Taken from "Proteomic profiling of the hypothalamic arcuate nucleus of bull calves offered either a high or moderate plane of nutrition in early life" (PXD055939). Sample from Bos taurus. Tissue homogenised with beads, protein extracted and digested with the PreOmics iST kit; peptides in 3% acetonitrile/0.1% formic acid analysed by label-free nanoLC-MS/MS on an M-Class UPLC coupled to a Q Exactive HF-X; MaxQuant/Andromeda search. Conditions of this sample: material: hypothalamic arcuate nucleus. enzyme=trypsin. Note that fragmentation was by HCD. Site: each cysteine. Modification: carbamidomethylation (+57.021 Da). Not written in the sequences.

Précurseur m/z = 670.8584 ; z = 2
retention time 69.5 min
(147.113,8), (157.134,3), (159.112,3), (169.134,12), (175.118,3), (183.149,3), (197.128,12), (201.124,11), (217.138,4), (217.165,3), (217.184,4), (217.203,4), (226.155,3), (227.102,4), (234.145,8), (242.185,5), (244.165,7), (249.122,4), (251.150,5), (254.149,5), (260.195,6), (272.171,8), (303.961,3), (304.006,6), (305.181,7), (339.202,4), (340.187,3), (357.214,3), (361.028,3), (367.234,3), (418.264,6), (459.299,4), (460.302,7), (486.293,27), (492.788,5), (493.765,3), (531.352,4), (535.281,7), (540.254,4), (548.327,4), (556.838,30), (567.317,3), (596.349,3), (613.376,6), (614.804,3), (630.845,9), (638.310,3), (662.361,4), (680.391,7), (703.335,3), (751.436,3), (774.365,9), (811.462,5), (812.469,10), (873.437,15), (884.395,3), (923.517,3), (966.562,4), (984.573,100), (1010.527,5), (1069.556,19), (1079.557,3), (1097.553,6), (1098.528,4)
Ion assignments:
1069.556  y9
873.437  y7
774.365  y6
147.113  y1
535.281  y9^2+
244.165  a3
254.149  b3-H2O
703.335  y5
Best candidate: ASIPVVAYYETK
Probability correct: 90%
Mods: none
Chemical formula: C63H97N13O19
Theoretical neutral mass: 1339.7024 Da
Backbone bonds with an ion: 5 of 11
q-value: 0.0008
Measured neutral mass: 1339.702 Da